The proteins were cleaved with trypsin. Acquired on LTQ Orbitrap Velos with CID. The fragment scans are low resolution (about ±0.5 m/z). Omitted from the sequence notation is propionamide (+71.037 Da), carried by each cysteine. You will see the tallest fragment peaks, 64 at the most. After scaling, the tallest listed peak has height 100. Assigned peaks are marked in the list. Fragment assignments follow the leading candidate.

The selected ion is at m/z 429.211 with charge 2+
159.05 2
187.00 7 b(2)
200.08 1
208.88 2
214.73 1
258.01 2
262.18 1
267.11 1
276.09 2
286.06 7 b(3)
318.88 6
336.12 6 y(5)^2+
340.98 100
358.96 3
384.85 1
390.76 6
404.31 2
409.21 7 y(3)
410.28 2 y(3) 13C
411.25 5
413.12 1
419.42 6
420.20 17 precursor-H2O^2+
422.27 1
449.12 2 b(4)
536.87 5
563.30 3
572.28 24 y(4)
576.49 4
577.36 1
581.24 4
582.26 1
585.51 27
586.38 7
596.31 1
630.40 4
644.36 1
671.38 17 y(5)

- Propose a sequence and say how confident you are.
  - GEVYFSR (almost certain, 98%)

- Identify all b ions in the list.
  b2, b3 and b4.

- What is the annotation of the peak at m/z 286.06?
  At m/z 286.06 the ion is b(3), which denotes the first 3 residues (GEV), charge 1+.